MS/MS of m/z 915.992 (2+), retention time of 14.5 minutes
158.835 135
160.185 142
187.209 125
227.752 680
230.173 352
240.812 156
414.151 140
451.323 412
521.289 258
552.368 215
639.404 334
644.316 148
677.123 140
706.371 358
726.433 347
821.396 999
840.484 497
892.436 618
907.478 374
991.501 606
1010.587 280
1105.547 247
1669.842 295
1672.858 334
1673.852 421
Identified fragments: 451.32 -> y1, 552.37 -> y2, 639.40 -> y3, 726.43 -> y4, 840.48 -> y5, 1010.59 -> y7, 521.29 -> b2, 706.37 -> b4, 821.40 -> b5, 892.44 -> b6, 991.50 -> b7, 1105.55 -> b8, 907.48 -> precursor-NH3(2+)
Candidates, best first:
  [TMTpro]-SEANDAVNSSTK[TMTpro] (0.99)
Elemental formula: C63[13C]14H129N17[15N]4O29 | Matched intensity: 64% | Bond coverage: 9 of 11 | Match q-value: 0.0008 | Measured neutral mass: 1829.969 Da | Stretches of unproven order: S1-E2, A3-N4

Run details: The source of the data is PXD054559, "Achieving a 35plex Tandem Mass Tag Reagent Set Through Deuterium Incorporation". The sample was taken from Homo sapiens. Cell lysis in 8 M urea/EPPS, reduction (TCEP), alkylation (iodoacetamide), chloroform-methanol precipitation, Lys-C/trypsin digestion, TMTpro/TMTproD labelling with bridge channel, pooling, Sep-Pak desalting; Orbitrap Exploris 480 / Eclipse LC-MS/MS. The digest was prepared with trypsin. Fragmentation method: HCD.